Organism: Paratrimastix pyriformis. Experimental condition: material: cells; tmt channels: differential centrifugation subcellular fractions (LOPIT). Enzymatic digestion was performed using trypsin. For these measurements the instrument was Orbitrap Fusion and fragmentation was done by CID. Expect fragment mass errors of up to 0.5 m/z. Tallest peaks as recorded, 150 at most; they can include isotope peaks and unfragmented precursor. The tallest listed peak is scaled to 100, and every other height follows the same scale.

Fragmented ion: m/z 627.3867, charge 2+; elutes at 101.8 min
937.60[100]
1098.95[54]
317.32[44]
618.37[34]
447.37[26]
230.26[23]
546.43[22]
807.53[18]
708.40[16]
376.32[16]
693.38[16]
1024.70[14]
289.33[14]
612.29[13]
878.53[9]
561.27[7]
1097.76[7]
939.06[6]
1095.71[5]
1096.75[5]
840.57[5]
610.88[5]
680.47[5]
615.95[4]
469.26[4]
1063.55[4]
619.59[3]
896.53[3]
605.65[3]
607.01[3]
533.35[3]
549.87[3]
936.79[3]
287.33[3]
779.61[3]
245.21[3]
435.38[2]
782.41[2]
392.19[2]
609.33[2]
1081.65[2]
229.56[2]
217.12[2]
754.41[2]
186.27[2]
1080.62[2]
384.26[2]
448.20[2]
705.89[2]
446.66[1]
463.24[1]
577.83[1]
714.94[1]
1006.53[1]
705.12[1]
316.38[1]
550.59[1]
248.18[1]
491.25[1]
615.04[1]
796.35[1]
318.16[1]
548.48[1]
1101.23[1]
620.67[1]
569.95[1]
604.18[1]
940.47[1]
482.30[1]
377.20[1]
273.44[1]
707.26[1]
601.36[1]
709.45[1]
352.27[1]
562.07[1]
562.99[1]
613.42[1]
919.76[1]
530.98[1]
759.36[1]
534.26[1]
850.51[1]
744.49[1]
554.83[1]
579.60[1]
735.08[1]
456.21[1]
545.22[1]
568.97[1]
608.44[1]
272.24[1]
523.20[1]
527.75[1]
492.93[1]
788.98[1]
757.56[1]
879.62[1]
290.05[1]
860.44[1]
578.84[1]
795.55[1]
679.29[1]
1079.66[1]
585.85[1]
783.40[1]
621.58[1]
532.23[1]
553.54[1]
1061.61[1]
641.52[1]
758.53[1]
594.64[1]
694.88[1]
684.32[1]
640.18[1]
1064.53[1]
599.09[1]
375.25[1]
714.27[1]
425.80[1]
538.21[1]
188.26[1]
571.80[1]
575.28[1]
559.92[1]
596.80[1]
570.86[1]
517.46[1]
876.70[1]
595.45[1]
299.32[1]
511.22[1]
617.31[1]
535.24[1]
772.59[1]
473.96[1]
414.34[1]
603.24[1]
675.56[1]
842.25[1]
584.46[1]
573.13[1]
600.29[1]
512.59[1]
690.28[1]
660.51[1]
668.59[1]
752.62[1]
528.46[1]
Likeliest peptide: [TMT6plex]-SPFFVAK[TMT6plex] [firm]
Modified residues: a TMT 6/10/11-plex tag on the N-terminus and a TMT 6/10/11-plex tag on K7
Chemical formula: C56[13C]8H98N10[15N]2O13
Monoisotopic mass: 1252.7585 Da
Intensity explained: 55%
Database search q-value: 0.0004
Source protein: ATP binding protein (PAPYR_7876, A0ABQ8UEF1)
Residues: 100-106
Species: Paratrimastix pyriformis
Observed mass: 1252.759 Da
Residues whose order the peaks leave open: none
Peaks accounted for:
ion	m/z
a1	289.33
b1	317.32
y1	376.32
y1 isotope	377.20
y2	447.37
y2 isotope	448.20
y6^2	469.26
a3	533.35
y3	546.43
b3	561.27
b3 isotope	562.07
p-H2O^2	618.37
a4	680.47
y4	693.38
b4	708.40
b4 isotope	709.45
b5	807.53
y5	840.57
b6	878.53
b6 isotope	879.62
y6	937.60